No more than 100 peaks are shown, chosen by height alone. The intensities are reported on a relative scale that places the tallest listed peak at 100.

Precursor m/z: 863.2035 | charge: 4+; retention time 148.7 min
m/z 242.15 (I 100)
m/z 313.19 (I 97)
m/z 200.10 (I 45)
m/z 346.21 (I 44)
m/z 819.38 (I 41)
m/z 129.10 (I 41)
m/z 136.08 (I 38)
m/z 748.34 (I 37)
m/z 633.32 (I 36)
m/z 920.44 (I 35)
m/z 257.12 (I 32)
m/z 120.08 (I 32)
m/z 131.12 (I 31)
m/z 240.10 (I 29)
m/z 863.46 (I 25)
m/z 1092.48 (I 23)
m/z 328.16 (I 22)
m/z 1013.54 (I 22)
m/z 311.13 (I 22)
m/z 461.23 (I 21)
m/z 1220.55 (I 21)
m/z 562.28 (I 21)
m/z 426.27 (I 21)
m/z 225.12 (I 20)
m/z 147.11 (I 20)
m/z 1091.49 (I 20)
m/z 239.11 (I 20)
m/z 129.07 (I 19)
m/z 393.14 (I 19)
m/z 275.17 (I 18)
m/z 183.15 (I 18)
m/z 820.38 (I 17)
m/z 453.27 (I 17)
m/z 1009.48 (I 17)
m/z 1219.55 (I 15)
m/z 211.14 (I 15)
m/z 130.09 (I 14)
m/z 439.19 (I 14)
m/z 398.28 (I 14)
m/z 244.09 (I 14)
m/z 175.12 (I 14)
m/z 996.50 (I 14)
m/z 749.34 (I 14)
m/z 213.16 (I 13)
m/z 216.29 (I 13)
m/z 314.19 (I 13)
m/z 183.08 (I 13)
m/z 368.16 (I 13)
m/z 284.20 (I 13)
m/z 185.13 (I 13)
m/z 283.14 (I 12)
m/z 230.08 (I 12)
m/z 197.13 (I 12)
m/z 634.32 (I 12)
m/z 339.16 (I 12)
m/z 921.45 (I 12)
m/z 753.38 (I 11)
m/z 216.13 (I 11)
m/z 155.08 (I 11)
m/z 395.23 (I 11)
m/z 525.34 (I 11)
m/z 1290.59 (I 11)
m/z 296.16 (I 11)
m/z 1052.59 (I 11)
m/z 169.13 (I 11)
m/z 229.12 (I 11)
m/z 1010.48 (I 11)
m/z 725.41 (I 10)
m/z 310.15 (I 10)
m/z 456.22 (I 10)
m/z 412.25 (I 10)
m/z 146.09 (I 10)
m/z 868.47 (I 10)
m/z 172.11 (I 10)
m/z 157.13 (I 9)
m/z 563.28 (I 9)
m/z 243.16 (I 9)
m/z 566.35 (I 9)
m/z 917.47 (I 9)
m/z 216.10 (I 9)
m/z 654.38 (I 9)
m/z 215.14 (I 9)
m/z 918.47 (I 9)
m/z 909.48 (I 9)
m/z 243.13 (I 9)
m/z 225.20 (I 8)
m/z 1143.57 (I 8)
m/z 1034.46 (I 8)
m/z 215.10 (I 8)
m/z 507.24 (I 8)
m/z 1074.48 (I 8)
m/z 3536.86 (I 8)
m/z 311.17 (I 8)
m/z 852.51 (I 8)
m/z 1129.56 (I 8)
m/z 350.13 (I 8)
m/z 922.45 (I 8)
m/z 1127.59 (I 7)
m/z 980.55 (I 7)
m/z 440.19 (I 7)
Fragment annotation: 242.15: b2 | 313.19: b3 | 200.10: internal AGA | 346.21: y4 | 819.38: y9 | 129.10: y1-H2O | 748.34: y8 | 633.32: y7 | 257.12: internal QAG | 328.16: internal AQQ | 461.23: y5 | 1220.55: y14 iso1 | 562.28: y6 | 426.27: b4 | 225.12: b2-NH3 | 147.11: y1 | 1091.49: y12 | 275.17: y3 | 820.38: y9 iso1 | 453.27: internal PLLE | 1219.55: y14 | 130.09: y1-NH3 | 398.28: a4 | 244.09: internal DAG | 749.34: y8 iso1 | 314.19: b3 iso1 | 284.20: internal ALV | 525.34: b5 | 1290.59: y15 | 296.16: b3-NH3 | 725.41: b7 | 456.22: internal AQQQ | 412.25: internal QALV | 563.28: y6 iso1 | 243.16: b2 iso1 | 566.35: internal PLLEI | 654.38: b6 | 1034.46: y11 | 1074.48: y12-NH3
Top candidate: LQALVEASKPLLEIAQQQAQAGAGNTADATDAGAK (confident)
Modifications: none
Elemental formula: C146H245N43O53
Bonds covered: 18 of 34
Source protein: Chaperone protein DnaK (dnaK, B4F2V5)
Protein's organism: Proteus mirabilis
Observed mass: 3448.785 Da
Order taken from the database: L1-Q2, S8-Q20, G22-A23, N25-T26, G33-A34

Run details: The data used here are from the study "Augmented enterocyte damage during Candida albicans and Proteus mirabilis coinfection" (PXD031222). The study's record names Candida albicans and Proteus mirabilis HI4320. Experimental condition: strain: HI4320; medium: KBM cell culture medium; treatment: none (unconditioned medium); time: 5 h. The proteins were cleaved with trypsin. Acquisition was done on Q Exactive HF.